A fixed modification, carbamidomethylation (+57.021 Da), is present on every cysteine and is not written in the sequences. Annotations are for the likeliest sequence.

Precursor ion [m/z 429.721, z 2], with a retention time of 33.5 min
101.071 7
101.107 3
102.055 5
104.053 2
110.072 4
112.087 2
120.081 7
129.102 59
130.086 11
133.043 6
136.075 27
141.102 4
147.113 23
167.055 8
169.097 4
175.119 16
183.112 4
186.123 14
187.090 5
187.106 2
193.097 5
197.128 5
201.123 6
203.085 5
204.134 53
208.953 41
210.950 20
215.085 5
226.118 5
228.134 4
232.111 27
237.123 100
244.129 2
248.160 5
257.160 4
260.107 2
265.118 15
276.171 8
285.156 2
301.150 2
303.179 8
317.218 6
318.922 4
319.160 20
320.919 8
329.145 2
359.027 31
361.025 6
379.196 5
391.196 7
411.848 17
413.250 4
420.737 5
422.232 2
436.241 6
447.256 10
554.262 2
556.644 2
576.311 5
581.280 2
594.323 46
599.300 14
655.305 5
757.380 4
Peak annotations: K immonium (101.107), F immonium (120.081), y1-H2O (129.102), y1-NH3 (130.086), Y immonium (136.075), y1 (147.113), y2-H2O (186.123), y2-NH3 (187.106), y2 (204.134), a2 (237.123), internal KD (244.129), b2 (265.118), internal FK (276.171), y3-H2O (301.150), y3 (319.160), y6 2+ (379.196), internal FKD (391.196), y4 (447.256), internal YFKD (554.262), y5-H2O (576.311), y5 (594.323), b5 (655.305), y6 (757.380)
Best hit: TYFKDGK
Est. probability: 99%
PTMs: none
Calculated monoisotopic mass: 857.4283 Da
Explained intensity: 58%
From protein: Programmed cell death protein 10 (PDCD10, Q9BUL8)
Location: 180-186
Protein's organism: Homo sapiens

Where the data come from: This one is from Homo sapiens. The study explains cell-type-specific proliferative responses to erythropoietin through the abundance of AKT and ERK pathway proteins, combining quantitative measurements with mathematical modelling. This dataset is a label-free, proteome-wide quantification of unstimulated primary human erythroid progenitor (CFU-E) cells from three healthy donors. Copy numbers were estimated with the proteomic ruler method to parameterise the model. The digest was prepared with trypsin. Acquired with HCD fragmentation.